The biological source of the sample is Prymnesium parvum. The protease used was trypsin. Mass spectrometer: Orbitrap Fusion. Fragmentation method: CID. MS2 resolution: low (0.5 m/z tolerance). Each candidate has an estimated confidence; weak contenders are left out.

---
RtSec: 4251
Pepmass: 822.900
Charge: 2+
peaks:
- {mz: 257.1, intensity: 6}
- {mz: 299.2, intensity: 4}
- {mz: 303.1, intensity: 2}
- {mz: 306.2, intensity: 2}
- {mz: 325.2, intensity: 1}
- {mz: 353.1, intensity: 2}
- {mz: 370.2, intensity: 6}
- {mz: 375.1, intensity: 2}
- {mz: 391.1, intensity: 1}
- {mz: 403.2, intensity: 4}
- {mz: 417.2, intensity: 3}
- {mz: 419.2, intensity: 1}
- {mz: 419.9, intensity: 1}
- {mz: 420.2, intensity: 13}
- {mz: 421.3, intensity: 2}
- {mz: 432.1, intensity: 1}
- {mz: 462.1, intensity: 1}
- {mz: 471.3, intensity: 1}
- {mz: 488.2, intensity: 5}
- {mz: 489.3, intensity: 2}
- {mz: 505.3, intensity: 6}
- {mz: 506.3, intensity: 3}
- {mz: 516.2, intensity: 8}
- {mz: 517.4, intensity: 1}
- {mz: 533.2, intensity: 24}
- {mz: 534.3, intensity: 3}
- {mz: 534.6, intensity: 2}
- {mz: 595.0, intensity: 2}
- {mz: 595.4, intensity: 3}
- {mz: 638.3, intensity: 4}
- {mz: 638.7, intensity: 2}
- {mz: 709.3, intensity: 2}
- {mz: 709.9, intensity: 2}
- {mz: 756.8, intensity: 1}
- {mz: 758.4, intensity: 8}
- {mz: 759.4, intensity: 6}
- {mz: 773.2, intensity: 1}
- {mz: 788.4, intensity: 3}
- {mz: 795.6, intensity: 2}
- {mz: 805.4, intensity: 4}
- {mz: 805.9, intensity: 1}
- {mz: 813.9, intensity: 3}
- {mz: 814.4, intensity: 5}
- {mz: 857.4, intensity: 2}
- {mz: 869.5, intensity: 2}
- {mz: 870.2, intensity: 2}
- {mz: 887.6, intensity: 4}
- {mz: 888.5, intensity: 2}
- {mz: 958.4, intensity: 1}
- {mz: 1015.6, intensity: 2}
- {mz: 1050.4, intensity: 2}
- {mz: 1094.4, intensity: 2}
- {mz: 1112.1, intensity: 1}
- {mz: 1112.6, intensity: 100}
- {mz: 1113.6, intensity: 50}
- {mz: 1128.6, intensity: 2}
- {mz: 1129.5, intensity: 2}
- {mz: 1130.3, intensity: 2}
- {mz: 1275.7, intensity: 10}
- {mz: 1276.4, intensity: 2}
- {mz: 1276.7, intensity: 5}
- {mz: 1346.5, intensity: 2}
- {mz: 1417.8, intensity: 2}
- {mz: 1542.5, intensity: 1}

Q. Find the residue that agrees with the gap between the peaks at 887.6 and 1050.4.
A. Observed difference: 162.8. Matching residue: tyrosine (Y). Residue mass: 163.1.

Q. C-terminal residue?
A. R, that is, arginine.

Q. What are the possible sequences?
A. INAAYPGTVYYEQR
Match confidence: 99%
Runners-up: n/a

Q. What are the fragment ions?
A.
- b3, 299.2
- b4, 370.2
- a5, 505.3
- b5-NH3, 516.2
- b5-NH3 isotope, 517.4
- b5, 533.2
- b5 isotope, 534.3
- y4, 595.4
- y10++, 638.3
- y5, 758.4
- b8, 788.4
- parent-H2O++, 813.9
- b9, 887.6
- b9 isotope, 888.5
- b10, 1050.4
- y9, 1112.6
- y9 isotope, 1113.6
- y10, 1275.7
- y12, 1417.8

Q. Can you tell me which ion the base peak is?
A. The ion observed at m/z 1112.6 is y9. It represents the last 9 residues (PGTVYYEQR), charge 1+.

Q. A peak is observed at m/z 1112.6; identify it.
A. The signal at m/z 1112.6 is annotated y9: the last 9 residues (PGTVYYEQR), charge 1+.

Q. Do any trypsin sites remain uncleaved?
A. No site was missed.